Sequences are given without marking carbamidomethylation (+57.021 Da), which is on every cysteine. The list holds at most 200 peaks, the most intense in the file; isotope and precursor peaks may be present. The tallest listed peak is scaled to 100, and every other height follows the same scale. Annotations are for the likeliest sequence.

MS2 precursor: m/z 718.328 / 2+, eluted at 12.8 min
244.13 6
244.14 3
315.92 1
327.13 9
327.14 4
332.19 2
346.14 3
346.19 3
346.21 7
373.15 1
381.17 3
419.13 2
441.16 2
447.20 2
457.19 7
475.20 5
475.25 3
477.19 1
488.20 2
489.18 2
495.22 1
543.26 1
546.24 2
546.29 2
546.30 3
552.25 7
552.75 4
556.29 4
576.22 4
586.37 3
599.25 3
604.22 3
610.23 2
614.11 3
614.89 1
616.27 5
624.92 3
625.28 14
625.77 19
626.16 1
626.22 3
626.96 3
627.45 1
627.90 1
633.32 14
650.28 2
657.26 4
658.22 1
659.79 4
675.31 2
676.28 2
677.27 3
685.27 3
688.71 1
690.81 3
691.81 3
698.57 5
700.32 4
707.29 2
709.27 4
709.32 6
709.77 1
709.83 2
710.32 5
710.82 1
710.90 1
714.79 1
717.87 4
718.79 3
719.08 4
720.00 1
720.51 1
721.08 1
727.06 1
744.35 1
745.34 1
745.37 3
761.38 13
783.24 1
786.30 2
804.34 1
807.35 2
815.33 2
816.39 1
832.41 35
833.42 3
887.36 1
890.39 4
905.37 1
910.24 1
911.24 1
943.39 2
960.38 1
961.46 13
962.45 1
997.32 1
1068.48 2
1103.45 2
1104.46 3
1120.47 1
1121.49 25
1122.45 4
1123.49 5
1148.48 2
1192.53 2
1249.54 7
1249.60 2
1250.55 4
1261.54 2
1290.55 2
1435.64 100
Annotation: y4 at 346.21, y5 at 475.25, y6 at 546.29, y7 at 633.32, y8 at 761.38, y9 at 832.41, y10 at 961.46, y11 at 1121.49, y12 at 1192.53, y13 at 1249.54, y13^2 at 625.28, b3 at 244.13, b5 at 475.20, y8-NH3 at 744.35, y11-NH3 at 1104.46, y11-H2O^2 at 552.25, y13-H2O^2 at 616.27, b5-H2O at 457.19, b7-H2O at 657.26, b8-NH3 at 786.30, b10-H2O at 943.39, a5 at 447.20, precursor-H2O^2 at 709.32, precursor at 1435.64, int(CEAQ) at 489.18, y11-H2O^2 iso1 at 552.75, y9 iso1 at 833.42, y13 iso1 at 1250.55
Candidate sequences:
- SVGACEAQSAEGAAK (high, 99%)
Modifications: only the fixed ones
Matched intensity: 59%
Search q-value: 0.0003
Measured neutral mass: 1434.641 Da
Order not fixed by the main ion series: S1-V2, G12-K15

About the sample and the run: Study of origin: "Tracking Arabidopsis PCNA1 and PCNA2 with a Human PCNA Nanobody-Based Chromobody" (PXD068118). The sample under study is from Arabidopsis thaliana. Sample details: material: flower buds; treatment: pull-down with RFP-Trap; extract: formaldehyde cross-linked RFP-Trap immunoprecipitate. Peptides were generated by digestion with trypsin. Source instrument: timsTOF Pro 2.